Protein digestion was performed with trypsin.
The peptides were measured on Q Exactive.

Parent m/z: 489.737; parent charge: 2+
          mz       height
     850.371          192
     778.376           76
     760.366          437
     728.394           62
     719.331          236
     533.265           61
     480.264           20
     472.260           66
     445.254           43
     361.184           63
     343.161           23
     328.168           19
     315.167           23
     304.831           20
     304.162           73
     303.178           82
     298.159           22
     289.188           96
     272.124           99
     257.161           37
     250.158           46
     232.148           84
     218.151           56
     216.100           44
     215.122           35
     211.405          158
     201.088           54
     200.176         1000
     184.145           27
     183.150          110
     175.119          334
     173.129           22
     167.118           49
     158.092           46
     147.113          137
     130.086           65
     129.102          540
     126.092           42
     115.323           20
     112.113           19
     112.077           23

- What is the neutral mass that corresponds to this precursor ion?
  In daltons, 977.459, from (m/z − 1.00728) × 2.

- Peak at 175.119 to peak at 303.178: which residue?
  Observed 128.059, residue mass 128.059, matched to glutamine (Q).

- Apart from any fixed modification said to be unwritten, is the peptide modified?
  No, none.

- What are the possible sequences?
  KMGETEQR (prob. 99%)

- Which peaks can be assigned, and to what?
  y1-17 158.092 | y1 175.119 | a2 232.148 | y2 303.178 | y4 533.265 | y6 719.331 | y7 850.371

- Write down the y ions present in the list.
  y1, y2, y4, y6 and y7.